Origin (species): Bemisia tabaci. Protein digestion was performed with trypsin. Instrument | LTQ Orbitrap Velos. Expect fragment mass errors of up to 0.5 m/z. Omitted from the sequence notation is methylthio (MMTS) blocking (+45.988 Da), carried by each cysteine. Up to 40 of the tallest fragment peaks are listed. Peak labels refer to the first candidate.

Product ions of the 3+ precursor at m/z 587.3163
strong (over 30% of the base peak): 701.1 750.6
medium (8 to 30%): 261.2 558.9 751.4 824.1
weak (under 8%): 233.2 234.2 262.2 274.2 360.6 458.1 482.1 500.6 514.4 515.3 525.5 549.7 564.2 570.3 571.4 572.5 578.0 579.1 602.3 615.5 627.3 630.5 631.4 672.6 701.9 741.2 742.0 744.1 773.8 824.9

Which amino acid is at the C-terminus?
Residue: arginine (R).

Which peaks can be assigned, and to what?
{"233.2": "a2", "261.2": "b2", "558.9": "y10^2", "571.4": "y5", "572.5": "y5 M+1", "615.5": "y11^2", "672.6": "y12^2", "701.1": "y13^2", "750.6": "y14^2", "824.1": "y15^2"}

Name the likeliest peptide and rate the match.
* IFVGNLSDNTKAPEVR, probability 99%